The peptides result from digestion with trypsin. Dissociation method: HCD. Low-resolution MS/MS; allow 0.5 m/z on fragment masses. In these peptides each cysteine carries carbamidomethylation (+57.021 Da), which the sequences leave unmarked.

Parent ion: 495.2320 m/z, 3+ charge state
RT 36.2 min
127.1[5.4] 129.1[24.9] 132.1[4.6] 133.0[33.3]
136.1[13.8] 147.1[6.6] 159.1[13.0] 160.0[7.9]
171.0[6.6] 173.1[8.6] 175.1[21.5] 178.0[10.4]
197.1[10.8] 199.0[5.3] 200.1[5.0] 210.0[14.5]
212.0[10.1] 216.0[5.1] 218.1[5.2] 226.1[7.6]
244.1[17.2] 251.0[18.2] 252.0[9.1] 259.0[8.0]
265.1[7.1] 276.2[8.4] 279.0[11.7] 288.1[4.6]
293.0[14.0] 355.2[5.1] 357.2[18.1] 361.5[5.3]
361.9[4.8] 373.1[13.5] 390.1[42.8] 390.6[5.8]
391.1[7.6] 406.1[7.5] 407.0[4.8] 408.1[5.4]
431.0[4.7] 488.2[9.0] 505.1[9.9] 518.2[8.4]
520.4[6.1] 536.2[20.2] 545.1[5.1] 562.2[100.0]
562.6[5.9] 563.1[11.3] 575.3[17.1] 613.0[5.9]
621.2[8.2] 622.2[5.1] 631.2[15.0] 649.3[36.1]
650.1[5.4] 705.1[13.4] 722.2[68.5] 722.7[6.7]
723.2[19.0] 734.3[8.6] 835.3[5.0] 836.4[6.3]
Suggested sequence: KDYELLCGDNTR
Certainty: strong
Formula: C61H98N18O23S
Theoretical neutral mass: 1482.6773 Da
Cleavages seen: 9 of 11
Assignments: y1 +R 175.1, y2 +T 276.2, y3 +N 390.1, y4 +D 505.1, y5 +G 562.2, y6 +C 722.2, y6^2 361.5, y7 +L 835.3, b2 +KD 244.1, b4 +YE 536.2, b5 +L 649.3, y2-17 259.0, y5-17 545.1, b2-18 226.1, b4-18 518.2, b5-18 631.2, a2 216.0, a5 or y10^2 621.2, imm. Y 136.1, b5+i 650.1